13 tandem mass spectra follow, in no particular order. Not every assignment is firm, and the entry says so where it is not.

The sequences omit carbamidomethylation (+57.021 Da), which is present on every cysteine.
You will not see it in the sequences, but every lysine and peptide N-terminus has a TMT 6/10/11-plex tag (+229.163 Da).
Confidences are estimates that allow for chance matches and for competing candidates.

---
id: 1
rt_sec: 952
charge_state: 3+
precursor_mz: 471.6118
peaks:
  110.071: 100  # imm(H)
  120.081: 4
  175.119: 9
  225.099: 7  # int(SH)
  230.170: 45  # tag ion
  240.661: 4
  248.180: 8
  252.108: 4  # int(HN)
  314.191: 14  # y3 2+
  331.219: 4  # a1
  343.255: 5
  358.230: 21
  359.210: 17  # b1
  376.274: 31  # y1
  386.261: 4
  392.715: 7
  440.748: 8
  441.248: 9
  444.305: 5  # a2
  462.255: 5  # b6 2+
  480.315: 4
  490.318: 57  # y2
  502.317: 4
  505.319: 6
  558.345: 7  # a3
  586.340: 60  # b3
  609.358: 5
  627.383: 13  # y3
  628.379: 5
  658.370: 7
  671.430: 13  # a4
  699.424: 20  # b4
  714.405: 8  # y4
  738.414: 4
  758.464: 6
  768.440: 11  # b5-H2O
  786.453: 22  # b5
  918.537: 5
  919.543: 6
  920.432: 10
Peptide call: EINLSHNK, probability 0.80 or something unlisted, probability 0.20

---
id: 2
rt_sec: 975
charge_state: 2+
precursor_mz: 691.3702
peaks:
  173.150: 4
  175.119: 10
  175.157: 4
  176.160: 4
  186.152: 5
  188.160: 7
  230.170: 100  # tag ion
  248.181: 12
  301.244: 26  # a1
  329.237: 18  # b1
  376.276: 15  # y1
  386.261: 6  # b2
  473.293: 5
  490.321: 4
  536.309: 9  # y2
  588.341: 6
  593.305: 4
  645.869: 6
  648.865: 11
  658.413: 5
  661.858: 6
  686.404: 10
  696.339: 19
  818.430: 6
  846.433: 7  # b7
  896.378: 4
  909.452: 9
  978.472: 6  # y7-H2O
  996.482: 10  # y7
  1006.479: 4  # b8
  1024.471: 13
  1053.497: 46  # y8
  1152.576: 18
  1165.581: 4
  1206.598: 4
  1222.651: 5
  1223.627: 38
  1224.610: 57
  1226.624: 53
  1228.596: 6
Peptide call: VGVCGGSCK, probability 0.35 or something unlisted, probability 0.65

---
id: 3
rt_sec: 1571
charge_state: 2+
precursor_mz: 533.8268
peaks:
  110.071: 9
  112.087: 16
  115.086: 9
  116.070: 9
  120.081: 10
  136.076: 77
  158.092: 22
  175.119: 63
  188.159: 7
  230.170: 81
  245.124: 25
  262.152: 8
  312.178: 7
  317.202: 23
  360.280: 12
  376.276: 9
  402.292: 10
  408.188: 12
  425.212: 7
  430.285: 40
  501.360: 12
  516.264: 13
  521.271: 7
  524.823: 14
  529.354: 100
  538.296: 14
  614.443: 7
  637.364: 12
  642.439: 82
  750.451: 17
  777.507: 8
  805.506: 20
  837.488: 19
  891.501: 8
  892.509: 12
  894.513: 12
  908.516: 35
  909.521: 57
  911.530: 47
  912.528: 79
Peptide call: no peptide assigned

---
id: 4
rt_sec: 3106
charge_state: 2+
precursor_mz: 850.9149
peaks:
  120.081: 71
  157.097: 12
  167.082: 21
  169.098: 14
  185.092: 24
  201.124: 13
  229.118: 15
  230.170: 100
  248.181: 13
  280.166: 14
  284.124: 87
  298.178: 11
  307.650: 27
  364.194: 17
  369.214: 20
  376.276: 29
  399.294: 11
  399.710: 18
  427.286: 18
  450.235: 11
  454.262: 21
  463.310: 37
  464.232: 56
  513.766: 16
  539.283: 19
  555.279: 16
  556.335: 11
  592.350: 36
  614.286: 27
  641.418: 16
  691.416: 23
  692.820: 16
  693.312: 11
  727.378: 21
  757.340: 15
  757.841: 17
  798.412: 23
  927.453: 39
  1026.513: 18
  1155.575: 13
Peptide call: no peptide assigned

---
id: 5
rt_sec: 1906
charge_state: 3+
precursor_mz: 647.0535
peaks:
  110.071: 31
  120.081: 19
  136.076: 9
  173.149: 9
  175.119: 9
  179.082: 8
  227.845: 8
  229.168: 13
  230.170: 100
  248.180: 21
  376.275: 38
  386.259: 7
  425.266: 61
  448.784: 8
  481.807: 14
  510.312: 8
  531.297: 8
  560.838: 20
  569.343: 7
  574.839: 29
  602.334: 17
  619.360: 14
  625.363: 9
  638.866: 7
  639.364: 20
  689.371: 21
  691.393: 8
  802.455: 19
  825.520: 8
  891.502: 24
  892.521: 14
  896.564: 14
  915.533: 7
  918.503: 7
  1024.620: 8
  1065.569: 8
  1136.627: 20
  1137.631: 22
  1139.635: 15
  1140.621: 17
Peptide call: none found

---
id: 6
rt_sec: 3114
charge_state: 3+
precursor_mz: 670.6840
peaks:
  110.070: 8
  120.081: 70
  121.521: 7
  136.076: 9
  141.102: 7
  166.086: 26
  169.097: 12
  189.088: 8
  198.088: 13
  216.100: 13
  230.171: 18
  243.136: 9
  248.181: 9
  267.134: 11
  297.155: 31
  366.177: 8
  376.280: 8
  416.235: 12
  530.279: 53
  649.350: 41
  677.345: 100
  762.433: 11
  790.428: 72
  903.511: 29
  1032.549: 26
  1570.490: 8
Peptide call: no reliable match

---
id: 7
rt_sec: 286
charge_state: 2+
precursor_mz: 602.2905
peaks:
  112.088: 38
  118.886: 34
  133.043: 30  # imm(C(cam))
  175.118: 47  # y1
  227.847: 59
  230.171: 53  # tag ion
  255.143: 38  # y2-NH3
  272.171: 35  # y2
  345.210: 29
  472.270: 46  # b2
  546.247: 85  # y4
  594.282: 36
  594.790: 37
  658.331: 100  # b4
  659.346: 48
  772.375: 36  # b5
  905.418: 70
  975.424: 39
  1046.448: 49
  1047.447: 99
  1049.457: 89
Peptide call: NQADNCPR, probability 0.85 or something unlisted, probability 0.15
Error: -0.1 ppm | Order taken from the database: N1-Q2, A3-D4

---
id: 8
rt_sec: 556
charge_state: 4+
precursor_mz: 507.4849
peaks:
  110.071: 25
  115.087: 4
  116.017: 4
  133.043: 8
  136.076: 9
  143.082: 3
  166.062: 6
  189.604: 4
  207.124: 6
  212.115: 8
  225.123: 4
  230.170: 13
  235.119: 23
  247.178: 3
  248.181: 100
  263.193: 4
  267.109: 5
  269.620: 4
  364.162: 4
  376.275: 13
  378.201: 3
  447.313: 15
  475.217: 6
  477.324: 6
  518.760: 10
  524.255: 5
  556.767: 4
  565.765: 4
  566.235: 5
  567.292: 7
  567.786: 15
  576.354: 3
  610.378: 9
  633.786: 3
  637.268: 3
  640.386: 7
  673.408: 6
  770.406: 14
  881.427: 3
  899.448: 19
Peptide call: unknown

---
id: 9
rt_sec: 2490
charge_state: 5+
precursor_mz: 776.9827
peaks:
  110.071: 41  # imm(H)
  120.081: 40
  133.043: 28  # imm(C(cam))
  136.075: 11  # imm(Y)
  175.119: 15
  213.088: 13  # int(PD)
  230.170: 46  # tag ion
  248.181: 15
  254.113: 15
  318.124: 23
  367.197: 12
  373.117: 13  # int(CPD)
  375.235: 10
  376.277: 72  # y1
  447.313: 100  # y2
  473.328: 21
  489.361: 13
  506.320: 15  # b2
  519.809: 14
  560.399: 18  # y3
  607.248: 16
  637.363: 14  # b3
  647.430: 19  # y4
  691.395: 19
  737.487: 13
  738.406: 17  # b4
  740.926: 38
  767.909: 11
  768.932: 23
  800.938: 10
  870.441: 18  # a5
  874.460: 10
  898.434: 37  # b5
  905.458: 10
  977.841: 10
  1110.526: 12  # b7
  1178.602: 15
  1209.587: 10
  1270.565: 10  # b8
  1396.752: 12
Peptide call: IYMTCPDCPSSIPTDSSNHQVLEAATESLAK, probability 0.90
Error: +0.9 ppm | Order taken from the database: I1-Y2, P6-D7, P9-E27

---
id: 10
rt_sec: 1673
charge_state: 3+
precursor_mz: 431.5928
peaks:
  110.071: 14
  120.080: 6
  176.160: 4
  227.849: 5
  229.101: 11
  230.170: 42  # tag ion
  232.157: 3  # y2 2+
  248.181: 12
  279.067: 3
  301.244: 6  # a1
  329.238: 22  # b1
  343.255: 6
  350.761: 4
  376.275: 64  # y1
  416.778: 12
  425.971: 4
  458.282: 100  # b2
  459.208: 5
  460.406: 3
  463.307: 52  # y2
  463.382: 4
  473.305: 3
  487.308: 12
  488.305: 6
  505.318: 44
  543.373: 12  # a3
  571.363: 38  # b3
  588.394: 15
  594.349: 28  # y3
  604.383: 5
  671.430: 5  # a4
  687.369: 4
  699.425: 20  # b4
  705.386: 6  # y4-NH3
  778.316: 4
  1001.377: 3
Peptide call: VELQMSK, probability 0.90
Error: -0.8 ppm | Order taken from the database: none

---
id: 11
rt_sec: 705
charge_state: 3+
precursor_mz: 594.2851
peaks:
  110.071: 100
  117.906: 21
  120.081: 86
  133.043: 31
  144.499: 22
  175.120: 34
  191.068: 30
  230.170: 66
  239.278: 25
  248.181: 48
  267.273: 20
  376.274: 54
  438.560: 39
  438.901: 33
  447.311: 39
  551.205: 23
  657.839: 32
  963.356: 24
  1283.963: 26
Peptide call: no peptide assigned

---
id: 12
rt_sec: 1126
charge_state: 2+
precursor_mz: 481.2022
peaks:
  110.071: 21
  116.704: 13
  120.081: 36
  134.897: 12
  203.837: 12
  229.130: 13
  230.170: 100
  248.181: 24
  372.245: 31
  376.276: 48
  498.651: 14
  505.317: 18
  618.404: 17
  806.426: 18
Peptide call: not identified

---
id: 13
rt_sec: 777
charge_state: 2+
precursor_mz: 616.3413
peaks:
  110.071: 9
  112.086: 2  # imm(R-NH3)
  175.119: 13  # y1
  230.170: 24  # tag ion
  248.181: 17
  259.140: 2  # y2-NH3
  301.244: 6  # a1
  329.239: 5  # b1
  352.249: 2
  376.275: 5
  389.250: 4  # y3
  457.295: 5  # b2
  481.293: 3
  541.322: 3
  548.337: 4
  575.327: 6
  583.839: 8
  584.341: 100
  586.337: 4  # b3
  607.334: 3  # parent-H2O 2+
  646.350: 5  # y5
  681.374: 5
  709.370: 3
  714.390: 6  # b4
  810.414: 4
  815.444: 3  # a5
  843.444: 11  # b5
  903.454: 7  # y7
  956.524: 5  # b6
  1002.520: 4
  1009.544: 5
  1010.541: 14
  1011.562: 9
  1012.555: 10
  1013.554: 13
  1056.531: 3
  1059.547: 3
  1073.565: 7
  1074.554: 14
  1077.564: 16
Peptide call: VQEQELTR, probability 0.85 or something unlisted, probability 0.15
Error: -7.3 ppm | Order taken from the database: none

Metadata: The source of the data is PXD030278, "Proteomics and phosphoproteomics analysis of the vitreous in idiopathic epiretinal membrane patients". The sample was obtained from Homo sapiens. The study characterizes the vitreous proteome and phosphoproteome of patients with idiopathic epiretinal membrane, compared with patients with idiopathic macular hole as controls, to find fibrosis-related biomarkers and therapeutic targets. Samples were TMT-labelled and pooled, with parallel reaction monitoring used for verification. The sample: material: vitreous humor. The digest was prepared with trypsin. How were the spectra acquired? On Orbitrap Exploris 480, using HCD.